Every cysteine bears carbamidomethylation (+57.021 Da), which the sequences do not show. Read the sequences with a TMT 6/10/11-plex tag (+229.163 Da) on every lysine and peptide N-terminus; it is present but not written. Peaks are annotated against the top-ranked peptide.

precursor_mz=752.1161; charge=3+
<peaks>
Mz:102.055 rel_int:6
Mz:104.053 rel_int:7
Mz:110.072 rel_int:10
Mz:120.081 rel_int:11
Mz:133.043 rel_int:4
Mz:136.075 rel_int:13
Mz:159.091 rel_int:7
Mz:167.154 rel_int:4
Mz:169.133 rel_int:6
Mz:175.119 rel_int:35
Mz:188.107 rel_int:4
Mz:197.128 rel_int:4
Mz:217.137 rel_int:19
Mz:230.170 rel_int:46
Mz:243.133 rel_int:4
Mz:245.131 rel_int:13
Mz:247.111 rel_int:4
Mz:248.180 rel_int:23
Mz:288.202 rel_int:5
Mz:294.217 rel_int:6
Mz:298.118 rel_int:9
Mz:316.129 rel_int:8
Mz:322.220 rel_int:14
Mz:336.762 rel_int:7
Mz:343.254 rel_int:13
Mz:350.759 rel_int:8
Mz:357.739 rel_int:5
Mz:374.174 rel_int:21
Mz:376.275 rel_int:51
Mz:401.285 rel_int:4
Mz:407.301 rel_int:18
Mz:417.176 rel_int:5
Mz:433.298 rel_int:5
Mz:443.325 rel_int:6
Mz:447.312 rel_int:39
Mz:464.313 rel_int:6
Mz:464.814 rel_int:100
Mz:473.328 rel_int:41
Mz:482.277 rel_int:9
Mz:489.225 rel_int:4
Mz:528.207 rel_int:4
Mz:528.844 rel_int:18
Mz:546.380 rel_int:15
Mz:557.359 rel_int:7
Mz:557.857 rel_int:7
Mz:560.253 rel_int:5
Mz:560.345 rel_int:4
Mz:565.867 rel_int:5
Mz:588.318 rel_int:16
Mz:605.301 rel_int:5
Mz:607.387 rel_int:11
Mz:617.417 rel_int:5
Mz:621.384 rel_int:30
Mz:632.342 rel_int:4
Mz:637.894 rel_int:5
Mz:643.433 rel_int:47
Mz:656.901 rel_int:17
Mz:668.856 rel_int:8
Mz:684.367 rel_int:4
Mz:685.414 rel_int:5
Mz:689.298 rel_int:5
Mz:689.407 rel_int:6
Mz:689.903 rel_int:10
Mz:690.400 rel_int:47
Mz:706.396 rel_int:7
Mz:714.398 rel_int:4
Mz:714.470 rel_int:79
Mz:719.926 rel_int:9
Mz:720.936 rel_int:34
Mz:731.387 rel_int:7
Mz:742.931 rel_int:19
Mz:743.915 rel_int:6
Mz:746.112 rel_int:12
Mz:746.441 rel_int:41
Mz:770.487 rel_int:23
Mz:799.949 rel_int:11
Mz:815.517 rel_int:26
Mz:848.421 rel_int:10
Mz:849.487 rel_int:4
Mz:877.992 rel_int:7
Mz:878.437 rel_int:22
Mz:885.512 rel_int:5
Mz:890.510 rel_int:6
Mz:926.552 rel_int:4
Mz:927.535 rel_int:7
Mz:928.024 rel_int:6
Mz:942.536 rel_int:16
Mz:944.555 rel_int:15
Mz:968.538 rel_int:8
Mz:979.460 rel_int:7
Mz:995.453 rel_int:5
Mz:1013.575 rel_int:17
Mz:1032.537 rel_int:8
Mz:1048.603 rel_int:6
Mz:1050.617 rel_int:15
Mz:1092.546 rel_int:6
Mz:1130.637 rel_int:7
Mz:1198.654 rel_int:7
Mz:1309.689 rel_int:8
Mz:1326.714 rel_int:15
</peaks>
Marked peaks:
mz,ion
175.119,y1
288.202,y2
401.285,y3
770.487,y7
885.512,y8
942.536,y9
1013.575,y10
1198.654,y12
1326.714,y13
294.217,b1++
350.759,b2++
407.301,b3++
464.814,b4++
528.844,b5++
557.359,b6++
621.384,b7++
656.901,b8++
685.414,b9++
742.931,b10++
799.949,b11++
849.487,b12++
877.992,b13++
927.535,b14++
1309.689,y13-NH3
746.112,precursor-H2O+++
746.441,precursor-NH3+++
230.170,cleaved tag
557.857,b6++ isotope
Assignment: KILDQGQAGDNVGVLLR (0.99)
Mass error: +2.4 ppm; Bonds covered: 16 of 16; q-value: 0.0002

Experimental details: The sample comes from Oceanidesulfovibrio marinus. Recorded for this sample: run type: fraction series; strain: CS1; material: cells. The proteins had been digested by trypsin. Recorded with HCD fragmentation (instrument: Q Exactive Plus).